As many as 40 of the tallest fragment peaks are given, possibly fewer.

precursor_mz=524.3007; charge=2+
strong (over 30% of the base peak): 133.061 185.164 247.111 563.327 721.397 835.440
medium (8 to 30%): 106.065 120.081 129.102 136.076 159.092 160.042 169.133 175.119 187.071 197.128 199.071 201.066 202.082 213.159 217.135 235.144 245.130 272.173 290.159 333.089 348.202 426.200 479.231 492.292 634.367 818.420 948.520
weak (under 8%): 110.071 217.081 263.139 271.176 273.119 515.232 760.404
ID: VLNSAAGFLR (confidence 99%)
Modified residues: none; Molecular formula: C47H78N14O13; Calculated monoisotopic mass: 1046.5873 Da; Explained intensity: 56%; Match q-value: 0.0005; Residues the ladder does not order: G7-F8
Fragment assignments:
835.440: y8
185.164: a2
563.327: y5
721.397: y7
120.081: imm F
213.159: b2
634.367: y6
175.119: y1
492.292: y4
818.420: y8-NH3
202.082: int NS
948.520: y9
273.119: int NSA
760.404: b8
271.176: y2-NH3

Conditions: Peptides were produced with trypsin as the protease. Tandem mass spectra were obtained on Q Exactive.